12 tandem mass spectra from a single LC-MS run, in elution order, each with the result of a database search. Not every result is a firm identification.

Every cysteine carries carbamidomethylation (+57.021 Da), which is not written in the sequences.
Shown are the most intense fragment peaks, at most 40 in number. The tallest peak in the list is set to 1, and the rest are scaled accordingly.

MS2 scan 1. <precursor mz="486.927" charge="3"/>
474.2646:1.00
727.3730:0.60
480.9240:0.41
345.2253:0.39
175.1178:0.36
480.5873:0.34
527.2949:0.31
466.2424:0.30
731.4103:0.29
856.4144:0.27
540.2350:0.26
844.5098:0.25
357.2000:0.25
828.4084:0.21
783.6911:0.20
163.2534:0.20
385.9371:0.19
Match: LRQEAEEKEVAR via the M+1 peak (0.99)
Observed mass: 1457.759 Da (M+1 peak)
What each peak is:
175.1178 y1
345.2253 y3
357.2000 y6-18^2
466.2424 y8^2
474.2646 y4
480.5873 precursor-18^3
480.9240 precursor-17^3
527.2949 b4
727.3730 b6
731.4103 y6
856.4144 b7

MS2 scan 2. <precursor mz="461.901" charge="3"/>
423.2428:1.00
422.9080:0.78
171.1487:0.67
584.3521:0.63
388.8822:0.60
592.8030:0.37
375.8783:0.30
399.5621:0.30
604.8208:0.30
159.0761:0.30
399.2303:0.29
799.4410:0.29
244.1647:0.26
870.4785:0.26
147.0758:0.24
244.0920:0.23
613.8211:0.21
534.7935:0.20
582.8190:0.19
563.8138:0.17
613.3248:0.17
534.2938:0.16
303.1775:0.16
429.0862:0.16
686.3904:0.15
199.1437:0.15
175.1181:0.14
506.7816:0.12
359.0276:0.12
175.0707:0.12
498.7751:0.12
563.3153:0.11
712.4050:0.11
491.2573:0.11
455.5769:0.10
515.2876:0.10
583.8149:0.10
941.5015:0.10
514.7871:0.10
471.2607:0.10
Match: SSGVAHSASVQGAPK via the M+1 peak (0.50)
Observed mass: 1382.681 Da (M+1 peak)
What each peak is:
147.0758 a2
175.0707 b2
244.1647 y2
491.2573 y10^2
604.8208 y13^2

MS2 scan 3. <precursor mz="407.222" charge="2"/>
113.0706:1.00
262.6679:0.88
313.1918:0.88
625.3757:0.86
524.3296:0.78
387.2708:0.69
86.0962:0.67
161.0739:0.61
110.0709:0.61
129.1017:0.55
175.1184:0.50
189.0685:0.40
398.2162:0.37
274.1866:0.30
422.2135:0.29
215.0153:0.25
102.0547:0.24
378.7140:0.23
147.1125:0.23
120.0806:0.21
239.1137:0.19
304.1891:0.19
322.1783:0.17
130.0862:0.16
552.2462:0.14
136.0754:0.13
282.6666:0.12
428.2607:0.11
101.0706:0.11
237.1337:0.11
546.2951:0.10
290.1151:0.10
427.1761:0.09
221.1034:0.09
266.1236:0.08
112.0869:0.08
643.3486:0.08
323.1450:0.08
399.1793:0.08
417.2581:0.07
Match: GMTHIVR (0.99)
Taxon: Cricetulus griseus
Observed mass: 812.429 Da
What each peak is:
86.0962 imm L/I
110.0709 imm H
112.0869 imm R-17
161.0739 a2
175.1184 y1
189.0685 b2
221.1034 TH-18 internal
239.1137 TH internal
262.6679 y4^2
274.1866 y2
290.1151 b3
304.1891 y5-18^2
313.1918 y5^2
378.7140 y6^2
387.2708 y3
398.2162 precursor-18^2
399.1793 a4
427.1761 b4
524.3296 y4
625.3757 y5

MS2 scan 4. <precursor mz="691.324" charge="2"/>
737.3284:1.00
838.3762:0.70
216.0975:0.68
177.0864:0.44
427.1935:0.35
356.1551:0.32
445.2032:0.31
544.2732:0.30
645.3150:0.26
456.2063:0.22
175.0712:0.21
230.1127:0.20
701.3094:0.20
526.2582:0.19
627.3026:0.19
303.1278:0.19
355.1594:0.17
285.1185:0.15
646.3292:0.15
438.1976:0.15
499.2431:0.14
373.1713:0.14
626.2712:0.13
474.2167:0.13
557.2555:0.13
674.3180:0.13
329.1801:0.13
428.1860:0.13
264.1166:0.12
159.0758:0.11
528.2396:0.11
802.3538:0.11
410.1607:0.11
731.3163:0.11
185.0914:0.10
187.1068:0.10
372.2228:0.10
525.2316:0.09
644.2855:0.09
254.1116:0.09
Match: SQSAAVTPSSTTSSA (0.99)
Taxon: Cricetulus griseus
Observed mass: 1380.633 Da
What each peak is:
159.0758 y2-18
175.0712 SS internal
177.0864 y2
185.0914 PS internal
216.0975 b2
230.1127 SAA internal
264.1166 y3
285.1185 b3-18
303.1278 b3
329.1801 SAAV internal
356.1551 b4-18
373.1713 TPSS internal
427.1935 b5-18
445.2032 b5
474.2167 PSSTT internal
526.2582 b6-18
544.2732 b6
627.3026 b7-18
645.3150 b7
737.3284 y8
838.3762 y9

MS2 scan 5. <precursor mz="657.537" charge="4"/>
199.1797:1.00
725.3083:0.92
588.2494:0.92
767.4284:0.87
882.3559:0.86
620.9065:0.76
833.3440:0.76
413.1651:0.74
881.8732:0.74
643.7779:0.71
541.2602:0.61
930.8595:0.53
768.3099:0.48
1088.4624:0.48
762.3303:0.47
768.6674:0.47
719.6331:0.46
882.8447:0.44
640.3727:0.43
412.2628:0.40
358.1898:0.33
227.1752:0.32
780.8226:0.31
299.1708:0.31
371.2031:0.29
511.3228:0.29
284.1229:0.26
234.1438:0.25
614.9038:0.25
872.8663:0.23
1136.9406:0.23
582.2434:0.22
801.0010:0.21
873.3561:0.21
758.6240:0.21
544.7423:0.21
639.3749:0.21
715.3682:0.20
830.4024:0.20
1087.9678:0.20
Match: LLKPGEEPSEYT[Phospho]DEEDTKDHSK (0.95)
Taxon: Cricetulus griseus
Observed mass: 2626.119 Da
What each peak is:
199.1797 a2
227.1752 b2
234.1438 y2
284.1229 PGE internal
358.1898 y6^2
371.2031 y3
413.1651 PGEE internal
544.7423 y9^2
620.9065 y15^3
643.7779 y11-98^2
715.3682 y6
725.3083 y12-98^2
767.4284 b7
801.0010 y20^3
830.4024 y7
833.3440 y14-98^2
881.8732 y15-98^2
930.8595 y15^2
1136.9406 y19^2

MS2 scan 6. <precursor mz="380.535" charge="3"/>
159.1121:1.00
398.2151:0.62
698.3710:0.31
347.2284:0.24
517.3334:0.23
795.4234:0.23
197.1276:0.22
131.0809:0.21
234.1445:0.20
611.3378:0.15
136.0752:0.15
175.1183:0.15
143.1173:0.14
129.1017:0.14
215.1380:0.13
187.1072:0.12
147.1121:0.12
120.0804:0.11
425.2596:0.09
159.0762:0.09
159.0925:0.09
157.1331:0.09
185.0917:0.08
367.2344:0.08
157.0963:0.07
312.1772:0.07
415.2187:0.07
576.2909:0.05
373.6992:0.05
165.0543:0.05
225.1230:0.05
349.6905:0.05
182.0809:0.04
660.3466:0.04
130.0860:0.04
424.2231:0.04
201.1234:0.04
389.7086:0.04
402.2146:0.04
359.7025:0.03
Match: SVSAPSWLHR (0.99)
Taxon: Cricetulus griseus
Observed mass: 1138.583 Da
What each peak is:
131.0809 SA-28 internal
157.0963 PS-28 internal
159.0762 SA internal
159.0925 imm W
159.1121 a2
175.1183 y1
185.0917 PS internal
187.1072 b2
312.1772 y2
349.6905 y5^2
398.2151 y6^2
425.2596 y3
611.3378 y4
698.3710 y5
795.4234 y6

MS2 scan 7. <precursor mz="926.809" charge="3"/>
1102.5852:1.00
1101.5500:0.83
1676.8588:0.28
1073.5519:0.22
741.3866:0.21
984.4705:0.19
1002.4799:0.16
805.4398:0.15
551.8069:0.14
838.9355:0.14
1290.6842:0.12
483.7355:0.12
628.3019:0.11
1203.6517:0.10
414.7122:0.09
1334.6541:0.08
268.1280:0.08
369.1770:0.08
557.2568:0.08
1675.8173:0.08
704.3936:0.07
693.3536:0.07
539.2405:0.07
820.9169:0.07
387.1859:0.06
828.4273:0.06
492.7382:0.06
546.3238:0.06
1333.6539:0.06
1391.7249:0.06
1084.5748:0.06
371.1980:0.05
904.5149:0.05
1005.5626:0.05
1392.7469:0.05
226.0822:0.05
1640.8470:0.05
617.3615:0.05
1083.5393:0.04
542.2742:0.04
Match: RQDDLISSSVPSTTSTPTVTSATGLQK via the M+1 peak (0.99)
Observed mass: 2777.405 Da (M+1 peak)
What each peak is:
371.1980 b6^2
387.1859 PSTT internal
414.7122 b7^2
492.7382 b9-18^2
542.2742 b10-18^2
546.3238 y5
551.8069 y11^2
617.3615 y6
628.3019 b5
704.3936 y7
741.3866 b6
805.4398 y8
828.4273 b7
838.9355 y17^2
904.5149 y9
984.4705 b9-18
1002.4799 b9
1005.5626 y10
1073.5519 a10
1083.5393 b10-18
1101.5500 b10
1203.6517 y12
1290.6842 y13
1391.7249 y14
1675.8173 b16
1676.8588 y17

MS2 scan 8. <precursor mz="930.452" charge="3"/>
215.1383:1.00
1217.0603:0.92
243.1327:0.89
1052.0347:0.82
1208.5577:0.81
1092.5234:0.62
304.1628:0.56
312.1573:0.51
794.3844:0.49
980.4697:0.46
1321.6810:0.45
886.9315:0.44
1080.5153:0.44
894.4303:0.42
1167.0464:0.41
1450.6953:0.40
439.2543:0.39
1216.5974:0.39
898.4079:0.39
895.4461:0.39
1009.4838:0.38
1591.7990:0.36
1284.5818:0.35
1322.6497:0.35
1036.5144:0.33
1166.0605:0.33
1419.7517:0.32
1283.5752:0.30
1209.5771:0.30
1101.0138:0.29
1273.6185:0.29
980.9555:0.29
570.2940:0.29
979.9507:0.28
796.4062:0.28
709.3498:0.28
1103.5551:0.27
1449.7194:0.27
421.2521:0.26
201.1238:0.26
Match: ELLTMQLADWHQLQADSFIQDER via the M+2 peak (0.85)
Observed mass: 2788.334 Da (M+2 peak)
What each peak is:
215.1383 a2
243.1327 b2
304.1628 y2
439.2543 b4-18
570.2940 b5-18
886.9315 y14^2
894.4303 y7
979.9507 y16^2
1009.4838 y8
1036.5144 y17^2
1080.5153 y9
1166.0605 y19^2
1208.5577 y10
1216.5974 y20^2
1449.7194 y12

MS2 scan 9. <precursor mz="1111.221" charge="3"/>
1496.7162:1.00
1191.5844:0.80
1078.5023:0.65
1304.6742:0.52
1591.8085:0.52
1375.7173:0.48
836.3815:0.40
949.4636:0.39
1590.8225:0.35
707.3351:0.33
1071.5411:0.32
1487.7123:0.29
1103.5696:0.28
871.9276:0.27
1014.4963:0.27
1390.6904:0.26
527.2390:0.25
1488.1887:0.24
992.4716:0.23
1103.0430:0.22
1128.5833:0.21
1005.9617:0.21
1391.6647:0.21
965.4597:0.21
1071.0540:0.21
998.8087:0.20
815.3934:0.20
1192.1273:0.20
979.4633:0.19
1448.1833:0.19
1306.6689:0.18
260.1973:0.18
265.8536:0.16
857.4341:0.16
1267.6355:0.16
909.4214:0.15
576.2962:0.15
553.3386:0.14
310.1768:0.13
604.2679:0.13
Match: IVKPN[Deamidated]GEKPDEFESGISQALLELEMNSDLK (0.85)
Observed mass: 3330.641 Da
What each peak is:
260.1973 y2
553.3386 b5
576.2962 y5
707.3351 y6
836.3815 y7
949.4636 y8
1014.4963 b19^2
1071.0540 b20^2
1078.5023 y9
1191.5844 y10
1192.1273 b22^2
1304.6742 y11
1375.7173 y12
1487.7123 y27-17^2
1590.8225 y14

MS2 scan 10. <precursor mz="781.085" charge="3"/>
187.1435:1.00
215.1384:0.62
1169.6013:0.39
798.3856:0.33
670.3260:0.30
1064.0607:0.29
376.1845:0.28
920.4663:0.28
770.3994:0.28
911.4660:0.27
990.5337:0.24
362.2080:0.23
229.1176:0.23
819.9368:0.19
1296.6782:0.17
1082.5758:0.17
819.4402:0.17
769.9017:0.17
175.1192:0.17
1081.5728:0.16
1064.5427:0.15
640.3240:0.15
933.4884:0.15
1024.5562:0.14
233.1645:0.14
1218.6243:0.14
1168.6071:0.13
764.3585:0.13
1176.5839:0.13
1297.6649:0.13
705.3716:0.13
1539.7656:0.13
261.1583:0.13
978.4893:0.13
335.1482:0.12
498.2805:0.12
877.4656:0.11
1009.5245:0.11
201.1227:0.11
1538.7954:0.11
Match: TLFLDLVELQSGLIQGDHSVR via the M+1 peak (0.75)
Observed mass: 2340.233 Da (M+1 peak)
What each peak is:
175.1192 y1
187.1435 a2
201.1227 LD-28 internal
215.1384 b2
229.1176 LD internal
233.1645 LF-28 internal
261.1583 LF internal
362.2080 b3
376.1845 FLD internal
498.2805 y4
640.3240 y12-17^2
670.3260 y6
705.3716 y13^2
769.9017 y14^2
770.3994 y14^2+i
798.3856 y7
819.4402 y15^2
819.9368 y15^2+i
911.4660 y8
933.4884 y17^2
990.5337 b18^2
1024.5562 y9
1064.5427 y10-17
1081.5728 y10
1082.5758 y10+i
1168.6071 y11
1169.6013 y11+i
1296.6782 y12
1538.7954 y14

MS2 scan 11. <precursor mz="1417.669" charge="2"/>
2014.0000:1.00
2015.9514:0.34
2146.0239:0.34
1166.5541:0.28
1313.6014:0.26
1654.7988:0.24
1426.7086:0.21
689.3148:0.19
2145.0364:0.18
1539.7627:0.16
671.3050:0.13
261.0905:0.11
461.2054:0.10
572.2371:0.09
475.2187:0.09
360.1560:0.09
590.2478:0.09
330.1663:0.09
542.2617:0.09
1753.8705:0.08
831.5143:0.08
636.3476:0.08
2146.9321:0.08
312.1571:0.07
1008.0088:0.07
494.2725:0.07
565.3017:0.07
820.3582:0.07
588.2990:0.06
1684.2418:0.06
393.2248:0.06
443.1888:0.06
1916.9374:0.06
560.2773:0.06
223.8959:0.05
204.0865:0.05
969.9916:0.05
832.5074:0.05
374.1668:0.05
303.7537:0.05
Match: ESLMEVMPYVDILFGNETEAATFAR via the M+1 peak (0.99)
Taxon: Cricetulus griseus
Observed mass: 2833.323 Da (M+1 peak)
What each peak is:
261.0905 ME internal
312.1571 b3-18
330.1663 b3
360.1560 MEV internal
393.2248 y3
443.1888 b4-18
461.2054 b4
475.2187 PYVD internal
494.2725 y4
565.3017 y5
572.2371 b5-18
588.2990 PYVDI internal
590.2478 b5
636.3476 y6
671.3050 b6-18
689.3148 b6
820.3582 b7
1166.5541 y11
1313.6014 y12
1426.7086 y13
1539.7627 y14
1654.7988 y15
1753.8705 y16
1916.9374 y17
2014.0000 y18
2145.0364 y19
2146.0239 y19+i

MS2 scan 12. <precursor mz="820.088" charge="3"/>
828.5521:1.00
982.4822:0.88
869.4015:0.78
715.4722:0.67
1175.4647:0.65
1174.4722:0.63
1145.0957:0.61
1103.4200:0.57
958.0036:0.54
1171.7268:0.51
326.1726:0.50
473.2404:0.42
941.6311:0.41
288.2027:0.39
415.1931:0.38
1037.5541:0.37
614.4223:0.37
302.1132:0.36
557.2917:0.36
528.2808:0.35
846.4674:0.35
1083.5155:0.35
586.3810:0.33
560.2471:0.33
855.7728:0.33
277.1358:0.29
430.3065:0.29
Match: AVSGASAGDYSDAIETLLTAIAVIK and a sodium ion in place of a proton (+21.982 Da), position not fixed by the fragments (0.40)
Observed mass: 2457.242 Da
What each peak is:
430.3065 y4
473.2404 b6
614.4223 y6
715.4722 y7
828.5521 y8
941.6311 y9
958.0036 y18^2
1103.4200 b12
1171.7268 y11
1174.4722 b13

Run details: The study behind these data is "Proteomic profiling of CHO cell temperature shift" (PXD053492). The sample originates from Cricetulus griseus. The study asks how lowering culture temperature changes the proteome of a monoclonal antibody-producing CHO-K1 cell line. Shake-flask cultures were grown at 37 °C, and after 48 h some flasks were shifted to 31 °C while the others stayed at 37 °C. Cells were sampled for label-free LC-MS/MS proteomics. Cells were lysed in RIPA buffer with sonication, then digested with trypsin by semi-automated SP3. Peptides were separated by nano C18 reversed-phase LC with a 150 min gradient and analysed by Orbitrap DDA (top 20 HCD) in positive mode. The sample: strain: CHO-K1 (monoclonal antibody producing); material: cells; medium: SFM-II; treatment: temperature shift to 31 °C. Proteins were subjected to digestion with trypsin. Acquisition details: instrument Orbitrap Eclipse, fragmentation HCD.